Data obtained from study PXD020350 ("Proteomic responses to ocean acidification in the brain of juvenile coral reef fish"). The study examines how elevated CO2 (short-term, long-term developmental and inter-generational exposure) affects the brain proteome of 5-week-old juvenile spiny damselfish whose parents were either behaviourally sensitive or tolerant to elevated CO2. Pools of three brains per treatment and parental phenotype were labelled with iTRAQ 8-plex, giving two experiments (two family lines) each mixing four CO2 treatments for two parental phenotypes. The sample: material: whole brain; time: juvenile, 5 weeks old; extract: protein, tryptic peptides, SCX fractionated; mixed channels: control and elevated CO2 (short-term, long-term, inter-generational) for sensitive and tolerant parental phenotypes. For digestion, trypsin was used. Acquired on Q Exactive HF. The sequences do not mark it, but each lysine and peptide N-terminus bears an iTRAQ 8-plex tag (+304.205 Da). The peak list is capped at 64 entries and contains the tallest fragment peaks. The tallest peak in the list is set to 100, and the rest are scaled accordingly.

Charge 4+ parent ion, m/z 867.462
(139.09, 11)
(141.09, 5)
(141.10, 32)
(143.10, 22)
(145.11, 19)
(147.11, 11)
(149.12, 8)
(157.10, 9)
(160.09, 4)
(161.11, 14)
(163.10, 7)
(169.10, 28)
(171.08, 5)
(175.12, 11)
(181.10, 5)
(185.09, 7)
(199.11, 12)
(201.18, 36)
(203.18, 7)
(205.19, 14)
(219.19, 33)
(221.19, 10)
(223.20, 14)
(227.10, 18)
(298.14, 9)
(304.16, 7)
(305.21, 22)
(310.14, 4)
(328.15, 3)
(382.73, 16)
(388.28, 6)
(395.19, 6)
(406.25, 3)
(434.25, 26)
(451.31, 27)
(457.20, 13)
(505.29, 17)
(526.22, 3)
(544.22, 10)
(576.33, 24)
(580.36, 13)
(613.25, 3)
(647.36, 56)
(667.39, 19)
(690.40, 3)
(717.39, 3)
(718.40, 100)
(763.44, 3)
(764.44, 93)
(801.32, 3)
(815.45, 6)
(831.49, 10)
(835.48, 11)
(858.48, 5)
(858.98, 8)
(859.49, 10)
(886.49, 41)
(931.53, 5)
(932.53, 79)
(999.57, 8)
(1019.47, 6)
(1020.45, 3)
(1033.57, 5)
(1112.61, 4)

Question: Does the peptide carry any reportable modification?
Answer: No, nothing to report.

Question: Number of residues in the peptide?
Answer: 26 residues.

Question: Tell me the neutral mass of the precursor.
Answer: Applying (m/z − 1.00728) × 4 yields 3465.819 Da.

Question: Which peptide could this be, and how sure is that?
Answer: EAAAAPAPEATKPTEESSSTPAPSEK
Probability correct: 0.99

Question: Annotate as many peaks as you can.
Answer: y1 +K 451.31, y2 +E 580.36, y3 +S 667.39, y4 +P 764.44, y4++ 382.73, y5 +A 835.48, y6 +P 932.53, y7 +T 1033.57, b1 +E 434.25, b2 +A 505.29, b3 +A 576.33, b4 +A 647.36, b5 +A 718.40, b6 +P 815.45, b7 +A 886.49, b12++ 858.98, a1 406.25, a5 690.40, int(AP-CO) 141.10, int(PS-CO) 157.10, int(AP) 169.10, int(PT-H2O) 181.10, int(PS) 185.09, int(PT) 199.11, int(PE) 227.10, int(APE) 298.14, int(PTE-H2O) 310.14, int(PTE) 328.15, int(PAPE) 395.19, int(PTEES) 544.22, int(PEATK) 831.49, cleaved tag 305.21, b12++ iso1 859.49

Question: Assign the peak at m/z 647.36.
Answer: m/z: 647.36 | Ion: b4 | Description: the first 4 residues (EAAA), charge 1+

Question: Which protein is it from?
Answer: MARCKS-like 1b (A0A3Q1ED37), residues 185 to 210.

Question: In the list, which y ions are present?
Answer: y1, y2, y3, y4, y5, y6 and y7.

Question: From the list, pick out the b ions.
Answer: b1, b2, b3, b4, b5, b6, b7 and b12.